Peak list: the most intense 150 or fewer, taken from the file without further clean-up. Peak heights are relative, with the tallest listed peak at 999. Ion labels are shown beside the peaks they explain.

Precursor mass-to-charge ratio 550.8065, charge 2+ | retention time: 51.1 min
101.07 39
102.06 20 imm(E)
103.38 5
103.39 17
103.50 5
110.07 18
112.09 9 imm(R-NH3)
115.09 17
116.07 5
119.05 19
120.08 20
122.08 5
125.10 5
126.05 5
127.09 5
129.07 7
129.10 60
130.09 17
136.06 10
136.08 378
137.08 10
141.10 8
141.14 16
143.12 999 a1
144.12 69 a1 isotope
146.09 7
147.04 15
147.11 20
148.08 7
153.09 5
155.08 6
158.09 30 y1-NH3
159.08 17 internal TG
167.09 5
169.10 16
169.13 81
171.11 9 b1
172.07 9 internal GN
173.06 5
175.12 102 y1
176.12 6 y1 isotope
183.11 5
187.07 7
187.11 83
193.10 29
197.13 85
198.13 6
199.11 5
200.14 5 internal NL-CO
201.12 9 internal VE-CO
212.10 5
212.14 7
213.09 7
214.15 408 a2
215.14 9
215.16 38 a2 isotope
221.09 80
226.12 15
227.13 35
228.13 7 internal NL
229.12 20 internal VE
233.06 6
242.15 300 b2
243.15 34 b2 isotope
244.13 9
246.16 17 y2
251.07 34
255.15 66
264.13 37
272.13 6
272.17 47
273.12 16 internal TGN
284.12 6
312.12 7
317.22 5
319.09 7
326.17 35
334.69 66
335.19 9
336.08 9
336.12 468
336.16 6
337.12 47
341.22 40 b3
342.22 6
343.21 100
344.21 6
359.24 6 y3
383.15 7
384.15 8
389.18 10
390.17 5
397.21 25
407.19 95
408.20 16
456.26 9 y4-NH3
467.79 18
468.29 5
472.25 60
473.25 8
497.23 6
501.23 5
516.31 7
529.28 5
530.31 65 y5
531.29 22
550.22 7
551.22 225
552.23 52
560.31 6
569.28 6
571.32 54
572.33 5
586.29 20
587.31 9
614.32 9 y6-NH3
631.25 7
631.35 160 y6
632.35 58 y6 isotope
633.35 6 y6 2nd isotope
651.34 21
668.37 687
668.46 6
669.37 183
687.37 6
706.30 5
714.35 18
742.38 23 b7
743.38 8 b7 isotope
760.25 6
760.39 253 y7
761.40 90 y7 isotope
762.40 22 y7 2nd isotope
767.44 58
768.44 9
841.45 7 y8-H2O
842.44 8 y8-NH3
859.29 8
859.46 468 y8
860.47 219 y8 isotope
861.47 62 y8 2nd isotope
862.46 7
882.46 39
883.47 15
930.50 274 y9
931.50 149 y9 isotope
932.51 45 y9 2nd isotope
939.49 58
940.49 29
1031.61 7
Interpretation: (+57.02)-IAVETGNLAR (85%)
PTMs: carbamidomethylation on the N-terminus | Chemical formula: C46H81N15O16 | Monoisotopic mass: 1099.5986 Da | Explained intensity: 50% | Backbone bonds with an ion: 8 of 9 | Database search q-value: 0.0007 | Species: Chlorella vulgaris | Neutral mass: 1099.598 Da

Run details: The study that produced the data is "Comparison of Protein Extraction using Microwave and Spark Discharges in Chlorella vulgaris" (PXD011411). Taxon: Chlorella vulgaris. Sample details: material: whole cells; treatment: spark discharge; extract: pellet; time: directly processed. The proteins were cleaved with trypsin. Instrument used: Q Exactive. Fragmentation used: HCD.